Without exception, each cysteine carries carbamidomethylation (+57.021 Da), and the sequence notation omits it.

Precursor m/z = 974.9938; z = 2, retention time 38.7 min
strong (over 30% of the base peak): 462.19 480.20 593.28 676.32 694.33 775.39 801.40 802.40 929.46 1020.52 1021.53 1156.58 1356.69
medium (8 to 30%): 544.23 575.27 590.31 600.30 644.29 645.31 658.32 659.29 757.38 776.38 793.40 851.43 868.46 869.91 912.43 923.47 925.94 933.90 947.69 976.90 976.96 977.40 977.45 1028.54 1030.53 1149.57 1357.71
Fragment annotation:
590.31: y5
801.40: y7 +PN
929.46: y8 +Q
1028.54: y9 +V
1156.58: y11 +GA
1356.69: y13 +TV
480.20: b4
593.28: b5 +I
694.33: b6 +T
793.40: b7 +V
1020.52: b10 +GAV
912.43: y8-NH3
462.19: b4-H2O
575.27: b5-H2O
676.32: b6-H2O
775.39: b7-H2O
776.38: b7-NH3
1021.53: b10 M+1
Proposed peptides: {"NTTYITVGAVQPNDITNK": "90%"}
Mods: none
Elemental formula: C84H137N23O30
Error: -8.8 ppm
Matched intensity: 66%
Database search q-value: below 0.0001
Order not shown by the fragments: N1-Y4, G8-A9, P12-N13, D14-K18

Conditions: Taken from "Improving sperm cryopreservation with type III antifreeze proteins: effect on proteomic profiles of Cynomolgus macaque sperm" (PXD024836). Sample details: organism: Macaca fascicularis; material: sperm. The proteins underwent trypsin digestion. The mass spectrometer was timsTOF Pro.